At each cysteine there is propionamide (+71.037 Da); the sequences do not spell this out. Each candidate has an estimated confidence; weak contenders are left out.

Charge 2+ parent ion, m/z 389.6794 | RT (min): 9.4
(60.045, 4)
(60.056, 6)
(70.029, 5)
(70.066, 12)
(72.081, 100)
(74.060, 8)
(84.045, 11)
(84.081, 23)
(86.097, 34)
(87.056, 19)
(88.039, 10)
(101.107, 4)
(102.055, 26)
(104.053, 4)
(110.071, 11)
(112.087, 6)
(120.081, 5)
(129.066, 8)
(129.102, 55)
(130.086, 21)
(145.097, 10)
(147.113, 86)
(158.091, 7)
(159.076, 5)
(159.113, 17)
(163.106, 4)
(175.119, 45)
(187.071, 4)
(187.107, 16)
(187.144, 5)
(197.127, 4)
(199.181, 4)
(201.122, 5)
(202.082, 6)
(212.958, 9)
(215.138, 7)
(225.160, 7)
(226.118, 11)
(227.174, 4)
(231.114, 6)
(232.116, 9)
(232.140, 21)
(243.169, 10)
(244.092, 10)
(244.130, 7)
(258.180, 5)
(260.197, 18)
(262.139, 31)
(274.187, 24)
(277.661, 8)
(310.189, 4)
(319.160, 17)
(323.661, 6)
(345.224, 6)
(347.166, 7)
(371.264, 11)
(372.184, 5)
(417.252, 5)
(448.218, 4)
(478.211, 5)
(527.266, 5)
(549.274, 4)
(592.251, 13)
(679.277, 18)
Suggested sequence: VSNMDGR 99%
PTMs: none
Precursor mass error: +0.4 ppm
Explained intensity: 33%
Cleavages seen: 6 of 6
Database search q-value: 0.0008
Source protein: ATP binding cassette subfamily D member 1 (ABCD1, Q2KJ57)
Location: 188-194
Species: Bos taurus
Precursor neutral mass: 777.344 Da
Assigned peaks: 175.12 [y1]; 232.14 [y2]; 347.17 [y3]; 478.21 [y4]; 592.25 [y5]; 679.28 [y6]; 187.11 [b2]; 158.09 [y1-NH3]; 159.11 [a2]; 60.05 [S immonium]; 72.08 [V immonium]; 87.06 [N immonium]; 88.04 [D immonium]; 104.05 [M immonium]; 112.09 [R-NH3 immonium]

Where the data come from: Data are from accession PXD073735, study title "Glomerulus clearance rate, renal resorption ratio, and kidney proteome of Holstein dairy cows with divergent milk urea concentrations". Derived from Bos taurus. Conditions of this sample: strain: German Holstein; material: kidney cortex and medulla; medium: total mixed ration, 15% crude protein. The protease here was trypsin. Analysis was carried out on Q Exactive HF.